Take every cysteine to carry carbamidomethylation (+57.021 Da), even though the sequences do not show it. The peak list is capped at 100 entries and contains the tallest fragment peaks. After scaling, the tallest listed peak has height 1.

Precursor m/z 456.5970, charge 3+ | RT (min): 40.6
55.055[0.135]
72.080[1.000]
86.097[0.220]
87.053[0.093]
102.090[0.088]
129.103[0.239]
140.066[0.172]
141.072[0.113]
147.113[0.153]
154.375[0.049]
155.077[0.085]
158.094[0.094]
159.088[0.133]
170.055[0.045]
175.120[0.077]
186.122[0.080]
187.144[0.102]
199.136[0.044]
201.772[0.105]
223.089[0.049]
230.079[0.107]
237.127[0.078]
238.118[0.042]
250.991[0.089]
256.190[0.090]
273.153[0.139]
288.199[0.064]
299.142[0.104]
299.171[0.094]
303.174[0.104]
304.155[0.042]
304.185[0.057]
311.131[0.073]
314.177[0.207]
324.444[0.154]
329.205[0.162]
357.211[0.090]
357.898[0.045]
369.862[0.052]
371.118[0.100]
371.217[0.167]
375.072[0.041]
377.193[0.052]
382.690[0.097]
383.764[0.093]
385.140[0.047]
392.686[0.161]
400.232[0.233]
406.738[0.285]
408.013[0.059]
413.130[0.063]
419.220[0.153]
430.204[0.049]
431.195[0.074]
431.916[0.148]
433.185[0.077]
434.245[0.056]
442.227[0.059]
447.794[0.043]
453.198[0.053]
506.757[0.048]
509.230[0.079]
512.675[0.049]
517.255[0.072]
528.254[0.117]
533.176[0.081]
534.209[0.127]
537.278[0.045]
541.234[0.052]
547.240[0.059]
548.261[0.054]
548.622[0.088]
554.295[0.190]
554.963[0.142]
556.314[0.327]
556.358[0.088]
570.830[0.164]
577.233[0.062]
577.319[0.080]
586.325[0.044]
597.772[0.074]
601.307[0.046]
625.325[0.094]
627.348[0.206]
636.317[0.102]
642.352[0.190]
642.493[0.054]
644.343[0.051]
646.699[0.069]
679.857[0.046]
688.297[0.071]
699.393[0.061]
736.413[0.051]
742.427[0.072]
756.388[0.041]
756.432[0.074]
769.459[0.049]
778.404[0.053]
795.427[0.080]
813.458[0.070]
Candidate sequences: {"(carb)-LNSGKVVAVGPGAR": "20%", "LNSGK(carb)VVAVGPGAR": "15%"}
Fragment matches (best match):
* 72.080 = immonium V
* 86.097 = immonium L/I
* 129.103 = a_1
* 158.094 = y_1-NH3
* 175.120 = y_1
* 273.153 = int SGK
* 303.174 = y_3
* 314.177 = y_7(2+)
* 371.217 = b_7(2+)
* 400.232 = y_4
* 406.738 = b_8(2+)
* 556.314 = y_6
* 625.325 = b_6-NH3
* 627.348 = y_7
* 642.352 = b_6
* 795.427 = b_8-NH3

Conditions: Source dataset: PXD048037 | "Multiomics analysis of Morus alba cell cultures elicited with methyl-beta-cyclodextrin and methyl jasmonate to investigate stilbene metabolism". Taxon: Morus alba. Experimental condition: material: suspension culture cells; extract: total protein, phenol extraction, tryptic digest. The digest was prepared with trypsin. Setup: 6550 iFunnel Q-TOF LC/MS, CID.